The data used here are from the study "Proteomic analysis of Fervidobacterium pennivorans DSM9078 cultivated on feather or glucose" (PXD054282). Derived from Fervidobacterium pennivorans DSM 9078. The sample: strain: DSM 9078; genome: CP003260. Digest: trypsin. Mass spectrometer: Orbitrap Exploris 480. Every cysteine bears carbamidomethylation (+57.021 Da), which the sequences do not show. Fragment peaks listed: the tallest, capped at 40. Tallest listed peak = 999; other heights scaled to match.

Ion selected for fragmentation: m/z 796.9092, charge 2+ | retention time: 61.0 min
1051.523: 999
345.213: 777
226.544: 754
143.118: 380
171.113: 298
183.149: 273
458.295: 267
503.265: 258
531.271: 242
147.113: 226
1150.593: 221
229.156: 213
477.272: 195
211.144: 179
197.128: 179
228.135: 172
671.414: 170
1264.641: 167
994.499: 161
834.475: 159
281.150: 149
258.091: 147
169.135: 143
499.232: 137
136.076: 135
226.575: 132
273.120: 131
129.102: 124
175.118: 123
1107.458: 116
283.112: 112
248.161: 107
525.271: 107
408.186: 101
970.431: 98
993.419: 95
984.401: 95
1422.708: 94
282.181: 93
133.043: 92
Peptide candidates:
  GIGTNVGCYGGVLPTK: 0.99
Formula: C69H113N19O22S
Calculated mass: 1591.8028 Da
From protein: Amino acid racemase (Ferpe_0789, H9UBL2)
Organism: Fervidobacterium pennivorans
Assignments: y1-H2O at 129.102, immonium C(cam) at 133.043, immonium Y at 136.076, a2 at 143.118, y1 at 147.113, b2 at 171.113, int. LP-CO at 183.149, int. LP at 211.144, b3 at 228.135, y2 at 248.161, int. GTN at 273.120, y3 at 345.213, y4 at 458.295, b6-NH3 at 525.271, y7 at 671.414, y8 at 834.475, y9 at 994.499, y10 at 1051.523, y11 at 1150.593, y12 at 1264.641, y14 at 1422.708